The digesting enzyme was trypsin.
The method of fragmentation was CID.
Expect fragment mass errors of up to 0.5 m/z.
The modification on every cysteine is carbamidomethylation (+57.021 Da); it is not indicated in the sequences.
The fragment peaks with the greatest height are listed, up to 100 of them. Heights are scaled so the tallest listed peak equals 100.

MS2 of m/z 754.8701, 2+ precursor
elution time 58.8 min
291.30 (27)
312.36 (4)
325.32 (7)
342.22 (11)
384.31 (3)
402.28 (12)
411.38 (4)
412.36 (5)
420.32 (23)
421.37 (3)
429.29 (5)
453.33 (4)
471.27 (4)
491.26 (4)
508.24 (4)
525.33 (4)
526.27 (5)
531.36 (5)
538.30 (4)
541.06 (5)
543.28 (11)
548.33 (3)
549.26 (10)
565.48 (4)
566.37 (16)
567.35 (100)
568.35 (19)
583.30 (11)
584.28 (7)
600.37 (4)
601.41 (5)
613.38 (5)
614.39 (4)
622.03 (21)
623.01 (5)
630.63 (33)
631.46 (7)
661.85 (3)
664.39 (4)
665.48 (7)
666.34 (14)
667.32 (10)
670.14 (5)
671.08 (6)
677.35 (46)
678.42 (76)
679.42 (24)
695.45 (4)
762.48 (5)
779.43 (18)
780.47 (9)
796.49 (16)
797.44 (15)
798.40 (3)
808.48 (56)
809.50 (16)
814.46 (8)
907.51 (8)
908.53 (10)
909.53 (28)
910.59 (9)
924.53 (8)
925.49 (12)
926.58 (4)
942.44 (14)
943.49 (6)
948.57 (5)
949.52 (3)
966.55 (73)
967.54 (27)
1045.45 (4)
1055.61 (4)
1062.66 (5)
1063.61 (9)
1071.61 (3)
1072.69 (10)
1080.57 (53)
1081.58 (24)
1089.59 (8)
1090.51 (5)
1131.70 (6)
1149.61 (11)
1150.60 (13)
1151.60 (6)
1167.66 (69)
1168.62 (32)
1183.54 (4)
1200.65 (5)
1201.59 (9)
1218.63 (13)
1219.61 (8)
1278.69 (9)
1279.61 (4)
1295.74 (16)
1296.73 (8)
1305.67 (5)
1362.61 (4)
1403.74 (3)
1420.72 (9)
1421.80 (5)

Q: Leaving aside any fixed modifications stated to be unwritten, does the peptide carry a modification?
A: No, none to report.

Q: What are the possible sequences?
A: VNQSNGTIQFESGK, probability 0.99

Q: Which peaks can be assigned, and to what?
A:
291.30: y(3)
325.32: b(3)-NH3
342.22: b(3)
402.28: y(4)-H2O
411.38: b(4)-H2O
412.36: b(4)-NH3
420.32: y(4)
421.37: y(4) M+1
429.29: b(4)
525.33: b(5)-H2O
526.27: b(5)-NH3
543.28: b(5)
549.26: y(5)-H2O
567.35: y(5)
568.35: y(5) M+1
583.30: b(6)-NH3
600.37: b(6)
677.35: y(6)-H2O
678.42: y(6)-NH3
679.42: y(6)-NH3 M+1
695.45: y(6)
796.49: b(8)-H2O
808.48: y(7)
809.50: y(7) M+1
814.46: b(8)
909.53: y(8)
910.59: y(8) M+1
924.53: b(9)-H2O
925.49: b(9)-NH3
926.58: b(9)-NH3 M+1
942.44: b(9)
943.49: b(9) M+1
948.57: y(9)-H2O
966.55: y(9)
967.54: y(9) M+1
1062.66: y(10)-H2O
1063.61: y(10)-NH3
1071.61: b(10)-H2O
1080.57: y(10)
1081.58: y(10) M+1
1089.59: b(10)
1090.51: b(10) M+1
1149.61: y(11)-H2O
1150.60: y(11)-NH3
1151.60: y(11)-NH3 M+1
1167.66: y(11)
1168.62: y(11) M+1
1200.65: b(11)-H2O
1201.59: b(11)-NH3
1218.63: b(11)
1219.61: b(11) M+1
1278.69: y(12)-NH3
1279.61: y(12)-NH3 M+1
1295.74: y(12)
1296.73: y(12) M+1
1305.67: b(12)
1362.61: b(13)